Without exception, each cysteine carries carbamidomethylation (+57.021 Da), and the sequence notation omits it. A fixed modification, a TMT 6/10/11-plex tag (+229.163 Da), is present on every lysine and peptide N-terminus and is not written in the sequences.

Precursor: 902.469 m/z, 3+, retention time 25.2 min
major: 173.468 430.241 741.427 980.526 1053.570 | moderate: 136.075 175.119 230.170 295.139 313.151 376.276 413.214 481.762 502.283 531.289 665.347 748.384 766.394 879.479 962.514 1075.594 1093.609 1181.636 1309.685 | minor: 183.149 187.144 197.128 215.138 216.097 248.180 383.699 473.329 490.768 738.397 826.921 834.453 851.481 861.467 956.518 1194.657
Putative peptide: GQSYTITITDTNQPSQPITPGTR
Probability: 0.99
Modifications: only the fixed ones
Elemental formula: C113[13C]4H190N31[15N]O41
Monoisotopic mass: 2704.3871 Da
Bonds covered: 15 of 22
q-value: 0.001
Protein: Grh/CP2 DB domain-containing protein (CTHT_0017400, G0S2J0)
Location: 357-379
Measured neutral mass: 2704.385 Da
Peak annotations:
136.075	imm(Y)
175.119	y1
187.144	internal TI-CO
197.128	internal TI-H2O
215.138	internal TI
216.097	internal QS
230.170	whole tag
295.139	internal QPS-H2O
313.151	internal QPS
413.214	y4-NH3
430.241	y4
502.283	b3
531.289	y5
665.347	b4
738.397	a5
741.427	y7
748.384	b5-H2O
766.394	b5
851.481	y8-H2O
861.467	b6-H2O
879.479	b6
956.518	y9
962.514	b7-H2O
980.526	b7
1053.570	y10
1075.594	b8-H2O
1093.609	b8
1181.636	y11
1194.657	b9
1309.685	b10

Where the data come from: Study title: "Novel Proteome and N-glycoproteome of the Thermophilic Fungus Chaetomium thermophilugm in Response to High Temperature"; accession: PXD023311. The material is from Thermochaetoides thermophila. Sample details: strain: CGMCC 3.17990; material: mycelium; medium: CCM medium; time: 3 days growth; temperature: 30, 50 and 55 °C mixed in one TMT set; fraction: 1. enzyme=trypsin. Which instrument and fragmentation? Q Exactive Plus and HCD.